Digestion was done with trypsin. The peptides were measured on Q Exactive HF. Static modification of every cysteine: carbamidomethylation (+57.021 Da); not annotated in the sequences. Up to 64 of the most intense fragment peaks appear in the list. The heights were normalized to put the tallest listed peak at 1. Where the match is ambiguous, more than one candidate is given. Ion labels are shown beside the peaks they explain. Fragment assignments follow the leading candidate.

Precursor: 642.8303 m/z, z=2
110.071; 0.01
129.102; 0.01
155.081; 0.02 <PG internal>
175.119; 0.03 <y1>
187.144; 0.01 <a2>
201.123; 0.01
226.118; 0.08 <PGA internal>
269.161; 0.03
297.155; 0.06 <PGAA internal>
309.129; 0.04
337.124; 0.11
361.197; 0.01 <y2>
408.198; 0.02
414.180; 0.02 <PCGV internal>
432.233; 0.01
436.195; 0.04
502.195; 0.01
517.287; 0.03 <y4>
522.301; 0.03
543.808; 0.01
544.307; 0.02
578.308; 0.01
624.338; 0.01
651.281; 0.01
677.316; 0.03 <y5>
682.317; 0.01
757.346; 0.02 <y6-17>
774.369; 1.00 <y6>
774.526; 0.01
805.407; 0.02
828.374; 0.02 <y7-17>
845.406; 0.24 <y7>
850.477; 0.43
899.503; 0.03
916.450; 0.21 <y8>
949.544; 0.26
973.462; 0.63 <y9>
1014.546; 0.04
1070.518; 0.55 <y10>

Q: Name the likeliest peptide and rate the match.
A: LTPGAAPCGVWR
Conf.: 0.99

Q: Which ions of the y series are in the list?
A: y1, y2, y4, y5, y6, y7, y8, y9 and y10.

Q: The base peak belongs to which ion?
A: At m/z 774.369 the ion is y6, which denotes the last 6 residues (PCGVWR), charge 1+.